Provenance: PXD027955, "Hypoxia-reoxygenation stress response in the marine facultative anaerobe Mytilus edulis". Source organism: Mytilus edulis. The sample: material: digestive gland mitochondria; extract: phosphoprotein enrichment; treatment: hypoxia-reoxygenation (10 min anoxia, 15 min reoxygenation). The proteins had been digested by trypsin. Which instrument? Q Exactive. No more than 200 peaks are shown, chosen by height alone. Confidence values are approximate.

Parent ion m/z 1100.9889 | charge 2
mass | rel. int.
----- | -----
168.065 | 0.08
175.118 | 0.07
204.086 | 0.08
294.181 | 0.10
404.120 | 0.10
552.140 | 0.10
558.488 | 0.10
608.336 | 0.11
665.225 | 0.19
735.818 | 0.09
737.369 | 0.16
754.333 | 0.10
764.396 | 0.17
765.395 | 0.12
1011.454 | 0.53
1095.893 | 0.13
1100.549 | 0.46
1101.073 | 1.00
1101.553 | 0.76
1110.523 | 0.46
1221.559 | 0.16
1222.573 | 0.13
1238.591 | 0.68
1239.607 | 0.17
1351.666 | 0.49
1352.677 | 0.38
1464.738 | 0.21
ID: GQC(+57.02)DM(+15.99)ELIQVC(+57.02)NENSLFK
Match probability: 0.90
Modifications: carbamidomethylation on C3, oxidation on M5 and carbamidomethylation on C11 | Molecular formula: C90H145N25O33S3 | Calculated monoisotopic mass: 2199.9599 Da | Precursor error: +1.5 ppm | Species: Mytilus edulis | Measured neutral mass: 2199.963 Da | Residues whose order the peaks leave open: G1-E6, C11-N12, N14-L16, F17-K18
Interpreted peaks: 294.181 y2, 404.120 QC(+57.02)D internal, 552.140 C(+57.02)DM(+15.99)E internal, 608.336 y5, 737.369 y6, 1011.454 y8, 1110.523 y9, 1221.559 y10-17, 1238.591 y10, 1351.666 y11, 1352.677 y11 isotope, 1464.738 y12